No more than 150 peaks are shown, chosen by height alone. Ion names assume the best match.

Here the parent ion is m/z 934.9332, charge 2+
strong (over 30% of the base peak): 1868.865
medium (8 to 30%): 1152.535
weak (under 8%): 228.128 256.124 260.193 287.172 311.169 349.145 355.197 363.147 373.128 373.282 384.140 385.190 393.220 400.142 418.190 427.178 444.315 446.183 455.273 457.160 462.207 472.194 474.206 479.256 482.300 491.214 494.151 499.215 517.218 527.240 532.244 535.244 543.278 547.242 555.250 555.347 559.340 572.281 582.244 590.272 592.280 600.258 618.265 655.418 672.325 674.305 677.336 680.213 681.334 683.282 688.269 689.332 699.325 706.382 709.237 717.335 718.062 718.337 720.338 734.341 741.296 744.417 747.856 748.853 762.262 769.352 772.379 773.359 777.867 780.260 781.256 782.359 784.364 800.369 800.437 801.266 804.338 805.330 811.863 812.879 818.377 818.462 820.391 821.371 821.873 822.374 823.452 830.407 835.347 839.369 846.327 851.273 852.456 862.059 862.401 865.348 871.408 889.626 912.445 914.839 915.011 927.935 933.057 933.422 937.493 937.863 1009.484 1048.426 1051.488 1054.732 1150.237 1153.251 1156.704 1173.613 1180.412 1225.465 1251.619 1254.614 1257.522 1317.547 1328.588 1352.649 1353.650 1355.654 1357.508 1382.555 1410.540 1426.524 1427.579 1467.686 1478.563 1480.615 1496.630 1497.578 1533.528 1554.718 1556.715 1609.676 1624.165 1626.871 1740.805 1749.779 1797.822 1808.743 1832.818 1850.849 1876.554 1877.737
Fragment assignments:
b_3	228.13
y_2	260.19
y_3	373.28
y_4	444.32
b_6-H2O	499.22
b_6	517.22
y_5	559.34
a_7	590.27
b_7-H2O	600.26
b_7	618.27
b_8-H2O	699.33
b_8	717.34
b_8 13C	718.34
y_13(2+)	734.34
y_14-NH3(2+)	769.35
y_14(2+)	777.87
b_9-H2O	800.37
b_9	818.38
y_15(2+)	821.37
y_15(2+) 13C	821.87
y_16-NH3(2+)	862.40
b_11	1048.43
y_9	1051.49
y_10	1152.54
y_11	1251.62
y_12	1352.65
y_13	1467.69
b_15-H2O	1478.56
y_14	1554.72
b_16	1609.68
y_16	1740.81
y_17	1797.82
parent	1868.87
Candidate: AGVSSDTVTDDDFDAILK - very likely, 90%
Mods: none
Elemental formula: C79H125N19O33
Theoretical neutral mass: 1867.8687 Da
Precursor error: -9.0 ppm
Explained intensity: 78%
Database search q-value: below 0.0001
Protein: Uncharacterized protein (PDIGIT_LOCUS3848, A0A9W4U6S4)
Residues: 686-703
Taxon: Periconia digitata
Measured neutral mass: 1867.852 Da

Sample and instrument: The sample was taken from Periconia digitata. Sample conditions: strain: Y3 (CNCM I-4278); material: mycelium. Proteolysis was carried out with trypsin. The experiment used timsTOF Pro as its mass spectrometer.